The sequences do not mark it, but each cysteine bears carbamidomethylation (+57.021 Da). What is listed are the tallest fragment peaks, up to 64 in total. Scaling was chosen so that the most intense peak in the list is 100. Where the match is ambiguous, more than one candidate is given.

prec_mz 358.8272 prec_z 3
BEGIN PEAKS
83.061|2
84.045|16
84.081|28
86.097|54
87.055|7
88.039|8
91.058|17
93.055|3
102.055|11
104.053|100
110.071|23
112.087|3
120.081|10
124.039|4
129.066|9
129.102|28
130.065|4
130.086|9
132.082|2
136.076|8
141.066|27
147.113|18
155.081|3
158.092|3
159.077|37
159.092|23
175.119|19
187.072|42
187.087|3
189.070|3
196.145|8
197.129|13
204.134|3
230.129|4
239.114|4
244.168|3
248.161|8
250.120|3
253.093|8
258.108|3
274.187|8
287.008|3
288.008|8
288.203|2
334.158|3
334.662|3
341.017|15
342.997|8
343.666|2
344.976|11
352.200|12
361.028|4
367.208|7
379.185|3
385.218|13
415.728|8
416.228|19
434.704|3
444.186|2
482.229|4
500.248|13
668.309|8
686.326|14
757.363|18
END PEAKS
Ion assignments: 147.113 is y1; 248.161 is y2; 385.218 is y3; 500.248 is y4; 686.326 is y5; 343.666 is y5++; 757.363 is y6; 379.185 is y6++; 189.070 is b2; 129.102 is y1-H2O; 130.086 is y1-NH3; 367.208 is y3-H2O; 334.662 is y5-H2O++; 434.704 is y7-H2O++; 258.108 is internal GEA; 444.186 is internal GEAW; 84.045 is imm E-H2O; 84.081 is imm K-NH3; 88.039 is imm D; 102.055 is imm E; 104.053 is imm M; 110.071 is imm H; 159.092 is imm W
Possible identities:
* MGEAWDHTK [very strong]
Modified residues: none; Chemical formula: C46H67N13O15S; Calculated mass: 1073.4600 Da; Error: -0.2 ppm; Backbone bonds with an ion: 7 of 8; Organism: Caenorhabditis elegans; Residues the ladder does not order: M1-G2

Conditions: Species sampled: Caenorhabditis elegans. The protein sample was treated with trypsin for digestion. Mass spectrometer Q Exactive HF, fragmentation HCD.